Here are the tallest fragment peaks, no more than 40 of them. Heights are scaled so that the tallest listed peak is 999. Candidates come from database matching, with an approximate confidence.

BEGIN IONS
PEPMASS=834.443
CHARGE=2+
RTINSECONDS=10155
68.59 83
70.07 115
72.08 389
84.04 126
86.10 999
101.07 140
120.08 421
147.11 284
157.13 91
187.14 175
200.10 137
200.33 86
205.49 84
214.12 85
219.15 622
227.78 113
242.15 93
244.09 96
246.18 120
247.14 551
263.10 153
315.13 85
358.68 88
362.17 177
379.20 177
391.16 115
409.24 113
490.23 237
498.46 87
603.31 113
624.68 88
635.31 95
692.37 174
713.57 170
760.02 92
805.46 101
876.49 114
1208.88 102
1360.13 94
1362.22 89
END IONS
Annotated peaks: 72.08 imm(V); 84.04 imm(E-H2O); 86.10 imm(L/I); 101.07 imm(Q); 120.08 imm(F); 147.11 y1; 219.15 a2; 242.15 int. QI; 244.09 int. DQ; 246.18 y2; 247.14 b2; 263.10 int. FD; 362.17 b3; 391.16 int. FDQ; 409.24 y3; 490.23 b4; 603.31 b5
Peptide: VFDQIAEELLTYVK (90%)
Molecular formula: C78H122N16O24
Calculated mass: 1666.8818 Da
Share of listed intensity explained: 65%
Cleavages seen: 7 of 13

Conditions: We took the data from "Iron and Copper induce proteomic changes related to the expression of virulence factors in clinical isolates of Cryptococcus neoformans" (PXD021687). Sample: Cryptococcus neoformans VNI. Recorded for this sample: strain: clinical isolate 2807 (VNI); material: cytoplasmic protein extract of yeast cells; medium: minimal medium. For digestion, trypsin was used. Mass spectrometer used: Q Exactive HF.